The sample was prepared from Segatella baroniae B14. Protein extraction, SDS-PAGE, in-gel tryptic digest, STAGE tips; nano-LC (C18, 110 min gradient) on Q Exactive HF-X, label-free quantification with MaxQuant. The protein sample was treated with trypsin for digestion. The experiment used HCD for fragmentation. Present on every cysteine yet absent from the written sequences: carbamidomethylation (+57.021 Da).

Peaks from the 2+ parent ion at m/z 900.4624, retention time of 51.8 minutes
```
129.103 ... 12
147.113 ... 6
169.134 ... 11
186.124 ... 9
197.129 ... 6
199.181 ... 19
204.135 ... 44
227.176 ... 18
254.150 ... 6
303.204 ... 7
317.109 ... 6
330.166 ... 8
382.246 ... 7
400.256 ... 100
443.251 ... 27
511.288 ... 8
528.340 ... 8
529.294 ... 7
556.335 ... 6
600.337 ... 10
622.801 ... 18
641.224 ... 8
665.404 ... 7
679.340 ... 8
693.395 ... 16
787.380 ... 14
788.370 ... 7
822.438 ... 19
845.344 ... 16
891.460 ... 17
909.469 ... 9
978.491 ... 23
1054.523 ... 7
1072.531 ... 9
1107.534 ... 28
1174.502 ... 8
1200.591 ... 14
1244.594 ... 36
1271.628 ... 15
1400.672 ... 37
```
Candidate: LLTDIHESYQAEPVGK (0.99)
Mods: none; Explained intensity: 93%; Backbone bonds with an ion: 13 of 15; Precursor neutral mass: 1798.910 Da; Order not fixed by the main ion series: T3-D4
Assignments: 129.103 y1-H2O, 147.113 y1, 169.134 PV-CO internal, 186.124 y2-H2O, 197.129 PV internal, 199.181 a2, 204.135 y2, 227.176 b2, 254.150 PVG internal, 303.204 y3, 330.166 LTD internal, 382.246 y4-H2O, 400.256 y4, 443.251 b4, 511.288 y5-H2O, 528.340 a5, 529.294 y5, 556.335 b5, 600.337 y6, 622.801 y11 2+, 665.404 a6, 679.340 y12 2+, 693.395 b6, 787.380 y14 2+, 822.438 b7, 891.460 y8, 909.469 b8, 978.491 y9, 1054.523 b9-H2O, 1072.531 b9, 1107.534 y10, 1200.591 b10, 1244.594 y11, 1271.628 b11, 1400.672 b12